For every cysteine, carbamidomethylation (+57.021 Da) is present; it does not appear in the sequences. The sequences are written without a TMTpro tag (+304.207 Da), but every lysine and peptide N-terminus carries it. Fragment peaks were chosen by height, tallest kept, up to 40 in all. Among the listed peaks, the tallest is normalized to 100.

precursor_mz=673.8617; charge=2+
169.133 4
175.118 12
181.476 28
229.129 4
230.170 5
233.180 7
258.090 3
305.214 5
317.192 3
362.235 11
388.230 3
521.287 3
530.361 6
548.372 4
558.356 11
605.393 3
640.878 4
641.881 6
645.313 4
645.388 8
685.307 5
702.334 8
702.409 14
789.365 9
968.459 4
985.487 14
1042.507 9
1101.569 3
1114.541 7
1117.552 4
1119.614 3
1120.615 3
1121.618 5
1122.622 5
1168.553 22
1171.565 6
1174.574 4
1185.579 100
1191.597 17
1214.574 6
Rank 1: GPVSGPCAAAR, 99%
PTMs: only the fixed ones | Formula: C50[13C]7H96N16[15N]2O17S | Error: -0.6 ppm | Matched intensity: 32% | Cleavages seen: 8 of 10 | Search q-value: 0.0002 | Organism: Mus musculus | Order not shown by the fragments: P2-V3, P6-C7
Assigned peaks:
169.133 4 ?
175.118 12 y1
181.476 28 ?
229.129 4 y2-17
230.170 5 ?
233.180 7 ?
258.090 3 ?
305.214 5 tag ion
317.192 3 y3
362.235 11 b1
388.230 3 y4
521.287 3 ?
530.361 6 a3
548.372 4 ?
558.356 11 b3
605.393 3 ?
640.878 4 ?
641.881 6 ?
645.313 4 y6
645.388 8 b4
685.307 5 y7-17
702.334 8 y7
702.409 14 b5
789.365 9 y8
968.459 4 y10-17
985.487 14 y10
1042.507 9 ?
1101.569 3 b9
1114.541 7 ?
1117.552 4 ?
1119.614 3 ?
1120.615 3 ?
1121.618 5 ?
1122.622 5 ?
1168.553 22 ?
1171.565 6 ?
1174.574 4 ?
1185.579 100 ?
1191.597 17 ?
1214.574 6 ?

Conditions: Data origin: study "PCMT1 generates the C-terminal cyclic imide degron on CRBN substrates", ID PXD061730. Species listed for the study: Homo sapiens and Mus musculus. The protease here was trypsin. Precursors were fragmented using HCD; instrument: Orbitrap Eclipse.